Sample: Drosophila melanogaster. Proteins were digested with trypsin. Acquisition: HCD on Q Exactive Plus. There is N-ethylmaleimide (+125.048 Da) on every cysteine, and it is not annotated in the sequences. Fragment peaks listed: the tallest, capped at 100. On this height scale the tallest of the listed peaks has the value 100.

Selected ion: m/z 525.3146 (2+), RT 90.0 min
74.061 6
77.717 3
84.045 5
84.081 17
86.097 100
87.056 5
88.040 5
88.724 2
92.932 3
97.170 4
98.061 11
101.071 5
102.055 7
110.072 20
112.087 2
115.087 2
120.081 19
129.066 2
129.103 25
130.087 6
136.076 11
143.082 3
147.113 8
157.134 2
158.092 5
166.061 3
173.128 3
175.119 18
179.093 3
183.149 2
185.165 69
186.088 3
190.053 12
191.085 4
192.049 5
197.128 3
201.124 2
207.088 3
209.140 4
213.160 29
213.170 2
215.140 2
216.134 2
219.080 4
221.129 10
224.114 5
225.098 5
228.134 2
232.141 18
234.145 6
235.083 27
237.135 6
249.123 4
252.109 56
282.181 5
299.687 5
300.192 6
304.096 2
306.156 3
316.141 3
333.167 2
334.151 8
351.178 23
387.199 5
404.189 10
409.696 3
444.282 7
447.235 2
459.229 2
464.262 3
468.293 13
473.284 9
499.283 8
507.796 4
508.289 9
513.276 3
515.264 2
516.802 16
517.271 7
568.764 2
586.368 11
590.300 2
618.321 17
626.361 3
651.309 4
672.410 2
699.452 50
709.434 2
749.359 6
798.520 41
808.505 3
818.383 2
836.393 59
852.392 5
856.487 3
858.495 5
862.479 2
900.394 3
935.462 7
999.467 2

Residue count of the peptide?
Length: 9 residues.

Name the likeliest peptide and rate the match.
NHVLLNLAR
Confidence: 99%

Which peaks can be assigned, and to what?
m/z 175.119: y1
m/z 473.284: y4
m/z 586.368: y5
m/z 699.452: y6
m/z 798.520: y7
m/z 468.293: y8^2+
m/z 252.109: b2
m/z 351.178: b3
m/z 464.262: b4
m/z 158.092: y1-17
m/z 235.083: b2-17
m/z 333.167: b3-18
m/z 334.151: b3-17
m/z 447.235: b4-17
m/z 87.056: a1
m/z 224.114: a2
m/z 516.802: p-17^2+
m/z 209.140: int(HV-28)
m/z 228.134: int(LN)
m/z 237.135: int(HV)
m/z 86.097: immonium L/I
m/z 110.072: immonium H
m/z 112.087: immonium R-17
Probable co-eluting peptide: IVSMTIGDGR (2+, m/z 524.78): b2 213.160, y2 232.141, b3 300.192, y4 404.189, y5 517.271, y6 618.321, y7 749.359, y8 836.393, y9 935.462